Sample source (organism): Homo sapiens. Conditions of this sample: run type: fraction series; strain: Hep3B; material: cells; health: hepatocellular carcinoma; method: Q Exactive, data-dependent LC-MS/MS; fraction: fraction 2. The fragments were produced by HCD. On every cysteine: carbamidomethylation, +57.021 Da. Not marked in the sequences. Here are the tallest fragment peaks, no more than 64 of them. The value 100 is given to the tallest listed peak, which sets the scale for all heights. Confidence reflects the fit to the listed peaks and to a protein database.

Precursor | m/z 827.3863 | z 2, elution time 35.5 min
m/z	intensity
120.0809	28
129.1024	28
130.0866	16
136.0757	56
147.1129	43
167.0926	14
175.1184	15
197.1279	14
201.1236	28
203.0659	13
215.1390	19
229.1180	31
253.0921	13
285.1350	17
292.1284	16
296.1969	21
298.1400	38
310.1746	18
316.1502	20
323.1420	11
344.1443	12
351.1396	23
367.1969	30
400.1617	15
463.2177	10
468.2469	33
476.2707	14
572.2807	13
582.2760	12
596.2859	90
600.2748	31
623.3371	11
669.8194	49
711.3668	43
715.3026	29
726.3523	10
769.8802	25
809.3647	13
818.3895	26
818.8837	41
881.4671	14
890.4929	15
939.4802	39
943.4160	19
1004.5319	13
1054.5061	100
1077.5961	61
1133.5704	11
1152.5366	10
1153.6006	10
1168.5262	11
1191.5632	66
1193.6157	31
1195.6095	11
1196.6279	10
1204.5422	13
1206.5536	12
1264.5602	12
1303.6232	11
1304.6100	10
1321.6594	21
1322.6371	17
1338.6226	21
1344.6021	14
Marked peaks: F immonium 120.0809, y1-H2O 129.1024, y1-NH3 130.0866, Y immonium 136.0757, y1 147.1129, int SI 201.1236, b2 203.0659, int DI 229.1180, int HD 253.0921, int FH 285.1350, b3-H2O 298.1400, y2 310.1746, b3 316.1502, int DID 344.1443, y3 367.1969, int FHD 400.1617, b4 463.2177, y4 468.2469, a5 572.2807, y11^2 596.2859, b5 600.2748, y12^2 669.8194, y7 711.3668, b6 715.3026, y14^2 769.8802, y8-NH3 809.3647, prec-H2O^2 818.3895, prec-NH3^2 818.8837, y9 939.4802, b8 943.4160, y10 1054.5061, b11-H2O 1168.5262, y11 1191.5632, y12 1338.6226, b13 1344.6021
Call: N[Deamidated]SIFHDIDGSVTGYK
Estimated confidence: 0.90
Close rivals: none in contention
Calculated mass: 1652.7682 Da
Mass error: -6.1 ppm
Share of listed intensity explained: 70%
From protein: Cell surface hyaluronidase CEMIP2 (CEMIP2, Q9UHN6)
Taxon: Homo sapiens